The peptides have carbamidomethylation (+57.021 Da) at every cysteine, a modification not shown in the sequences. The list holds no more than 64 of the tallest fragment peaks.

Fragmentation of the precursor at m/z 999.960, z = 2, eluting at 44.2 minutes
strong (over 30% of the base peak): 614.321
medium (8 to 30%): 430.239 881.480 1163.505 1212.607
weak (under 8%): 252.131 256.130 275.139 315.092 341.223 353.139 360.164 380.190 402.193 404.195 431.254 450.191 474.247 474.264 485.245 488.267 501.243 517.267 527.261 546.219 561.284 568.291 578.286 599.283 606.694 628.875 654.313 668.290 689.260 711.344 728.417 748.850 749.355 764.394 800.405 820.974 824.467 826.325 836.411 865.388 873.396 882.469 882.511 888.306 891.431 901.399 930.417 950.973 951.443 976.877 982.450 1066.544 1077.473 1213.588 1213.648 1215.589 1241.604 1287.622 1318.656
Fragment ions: 430.239 [y4], 517.267 [y5], 614.321 [y6], 824.467 [y8], 881.480 [y9], 1163.505 [y11], 561.284 [b6], 836.411 [b8], 1212.607 [y12-H3PO4], 1077.473 [b11-H3PO4], 1287.622 [b13-H3PO4], 950.973 [precursor-H3PO4²⁺], 256.130 [int(PSA)]
Likeliest peptide: ISSVSSQFS[Phospho]DGPIPSPSAR [firm, 99%]
Calculated monoisotopic mass: 1997.9096 Da
Explained intensity: 54%
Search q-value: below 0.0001
Source protein: Receptor-type tyrosine-protein phosphatase N2 (PTPRN2, Q92932)
Position in protein: 690-708
Taxon: Homo sapiens
Measured neutral mass: 1997.905 Da
Stretches of unproven order: I1-S6, Q7-F8, S9-D10, P12-I13, P16-R19

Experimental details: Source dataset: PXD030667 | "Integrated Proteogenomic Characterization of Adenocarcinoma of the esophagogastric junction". The sample derives from Homo sapiens. The proteins underwent trypsin digestion. Which instrument? autoflex.